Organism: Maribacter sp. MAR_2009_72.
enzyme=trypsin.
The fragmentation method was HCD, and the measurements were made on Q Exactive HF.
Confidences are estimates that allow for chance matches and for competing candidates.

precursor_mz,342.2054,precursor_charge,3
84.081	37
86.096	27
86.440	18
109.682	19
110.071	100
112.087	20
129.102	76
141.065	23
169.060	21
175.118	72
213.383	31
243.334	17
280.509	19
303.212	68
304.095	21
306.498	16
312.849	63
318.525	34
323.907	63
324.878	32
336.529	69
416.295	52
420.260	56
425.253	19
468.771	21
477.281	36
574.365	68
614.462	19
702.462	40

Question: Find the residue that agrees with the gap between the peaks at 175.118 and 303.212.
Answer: The two peaks differ by 128.094; this matches lysine (K), residue mass 128.095.

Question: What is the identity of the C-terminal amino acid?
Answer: R, arginine.

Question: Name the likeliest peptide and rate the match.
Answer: ANHKSALKR
ID confidence: near certain, 99%

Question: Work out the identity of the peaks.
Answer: 110.07 (imm. H) | 175.12 (y1) | 336.53 (p-NH3+++) | 303.21 (y2) | 574.37 (y5) | 420.26 (y7++) | 416.30 (y3) | 702.46 (y6) | 84.08 (imm. K-NH3) | 477.28 (y8++) | 318.53 (y8+++) | 86.10 (imm. L/I) | 169.06 (b2-NH3) | 468.77 (y8-NH3++) | 112.09 (imm. R-NH3) | 280.51 (y7+++)